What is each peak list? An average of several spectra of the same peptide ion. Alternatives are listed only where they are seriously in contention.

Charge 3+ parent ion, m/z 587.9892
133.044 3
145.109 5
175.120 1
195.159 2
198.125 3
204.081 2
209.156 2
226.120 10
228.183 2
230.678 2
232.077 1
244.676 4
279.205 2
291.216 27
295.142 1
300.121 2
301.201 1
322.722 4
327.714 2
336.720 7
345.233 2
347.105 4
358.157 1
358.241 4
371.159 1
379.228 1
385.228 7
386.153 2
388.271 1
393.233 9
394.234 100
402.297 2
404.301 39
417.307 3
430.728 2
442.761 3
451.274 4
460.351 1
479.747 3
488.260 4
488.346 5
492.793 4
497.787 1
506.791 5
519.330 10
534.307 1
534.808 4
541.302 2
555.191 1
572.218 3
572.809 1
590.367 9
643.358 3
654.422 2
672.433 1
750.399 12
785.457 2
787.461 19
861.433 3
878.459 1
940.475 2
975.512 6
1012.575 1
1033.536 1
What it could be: {"(+144.10)-K(+144.10)APSDPQC(+57.02)ADIK(+144.10)": "99%"}
Elemental formula: C67[13C]9H128N19[15N]3O23S
Intensity explained: 83%
Backbone bonds with an ion: 10 of 11
Residues whose order the peaks leave open: P3-S4
Matched peaks:
b5^2	394.234
y2	404.301
y1	291.216
b5	787.461
y5	750.399
y3	519.330
internal PQ	226.120
y4	590.367
b4^2	336.720
b5-H2O^2	385.228
y7	975.512
tag ion	145.109
b7^2	506.791
b2	488.346
y7^2	488.260
b2^2	244.676
internal C(+57.02)AD	347.105
y7-NH3^2	479.747
y6-NH3	861.433
internal PQ-CO	198.125
b6^2	442.761
internal PQC(+57.02)AD	572.218
b1	417.307
immonium C(cam)	133.044
internal PQC(+57.02)	386.153
b4-H2O^2	327.714
y6-H2O^2	430.728
b1^2	209.156
internal PSD	300.121
b4-H2O	654.422
internal C(+57.02)A-CO	204.081
y6	878.459
internal APSD	371.159
internal C(+57.02)A	232.077
a2	460.351
b7	1012.575
b7-H2O^2	497.787
b4	672.433

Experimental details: Organism: Plasmodium falciparum. Fragmentation = HCD.